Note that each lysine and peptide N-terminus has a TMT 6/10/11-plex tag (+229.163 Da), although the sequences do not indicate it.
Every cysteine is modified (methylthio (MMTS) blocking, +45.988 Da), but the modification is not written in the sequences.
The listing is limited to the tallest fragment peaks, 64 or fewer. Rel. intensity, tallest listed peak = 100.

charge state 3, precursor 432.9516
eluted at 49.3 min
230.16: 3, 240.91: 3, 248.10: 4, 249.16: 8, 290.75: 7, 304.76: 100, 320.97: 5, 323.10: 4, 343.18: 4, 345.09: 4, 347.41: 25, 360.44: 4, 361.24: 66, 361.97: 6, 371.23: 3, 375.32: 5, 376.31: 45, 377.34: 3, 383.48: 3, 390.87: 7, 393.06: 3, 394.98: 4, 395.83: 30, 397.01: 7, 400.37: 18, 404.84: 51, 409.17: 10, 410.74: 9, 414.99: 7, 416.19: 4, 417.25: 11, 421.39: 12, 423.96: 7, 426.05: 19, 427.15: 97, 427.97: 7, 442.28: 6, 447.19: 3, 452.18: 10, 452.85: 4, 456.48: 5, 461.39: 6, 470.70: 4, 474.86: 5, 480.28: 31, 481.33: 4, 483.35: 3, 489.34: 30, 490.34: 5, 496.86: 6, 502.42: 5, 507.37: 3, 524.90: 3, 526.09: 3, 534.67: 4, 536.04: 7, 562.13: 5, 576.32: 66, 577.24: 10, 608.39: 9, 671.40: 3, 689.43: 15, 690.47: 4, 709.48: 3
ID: LHQLSLK
Probability: 80%
Other contenders: IHQLSIK 20%
The I/L forms fit the peaks equally well.
Labelled peaks (first sequence):
y1: 376.31
y2: 489.34
y3: 576.32
y4: 689.43
y5++: 409.17
b1: 343.18
b2: 480.28
b3: 608.39
b3++: 304.76
b4++: 361.24
b5++: 404.84
y5-H2O++: 400.37
b5-H2O++: 395.83
b6-H2O++ or a2: 452.18
parent-H2O+++: 427.15
y1 iso1: 377.34
b2 iso1: 481.33
y2 iso1: 490.34
y3 iso1: 577.24
y4 iso1: 690.47

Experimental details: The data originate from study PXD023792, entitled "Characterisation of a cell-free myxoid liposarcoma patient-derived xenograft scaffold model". The origin of the sample is Homo sapiens. Sample conditions: material: decellularised tumour scaffold; clinical group: myxoid liposarcoma. Proteins were cut into peptides with trypsin. Fragmentation was carried out by CID, with Orbitrap Fusion as the instrument. Expect fragment mass errors of up to 0.5 m/z.